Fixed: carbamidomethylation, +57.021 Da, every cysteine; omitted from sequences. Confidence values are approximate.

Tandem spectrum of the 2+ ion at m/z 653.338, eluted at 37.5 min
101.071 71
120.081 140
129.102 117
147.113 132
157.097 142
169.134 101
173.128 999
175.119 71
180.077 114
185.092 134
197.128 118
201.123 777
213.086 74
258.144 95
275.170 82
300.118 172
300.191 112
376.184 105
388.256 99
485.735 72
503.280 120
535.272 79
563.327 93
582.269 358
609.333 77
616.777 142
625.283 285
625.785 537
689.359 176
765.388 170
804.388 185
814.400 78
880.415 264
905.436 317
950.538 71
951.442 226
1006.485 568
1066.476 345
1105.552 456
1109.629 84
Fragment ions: 173.128 -> a2, 201.123 -> b2, 1006.485 -> y8, 1105.552 -> y9, 905.436 -> y7, 804.388 -> y6, 689.359 -> y5, 147.113 -> y1, 503.280 -> y4, 129.102 -> y1-H2O, 300.191 -> b3, 388.256 -> y3, 258.144 -> y2-NH3, 275.170 -> y2, 101.071 -> imm Q
Putative IDs: {"SIVTTDWDLQK": "99%"}
Formula: C58H92N14O20
Calculated mass: 1304.6612 Da
Cleavages seen: 9 of 10
Measured neutral mass: 1304.661 Da

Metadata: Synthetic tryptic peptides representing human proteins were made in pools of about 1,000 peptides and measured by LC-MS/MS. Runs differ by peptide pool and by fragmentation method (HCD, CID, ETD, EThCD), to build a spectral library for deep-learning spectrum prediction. Recorded with HCD fragmentation (instrument: Orbitrap Fusion ETD). The peptides are synthetic standards.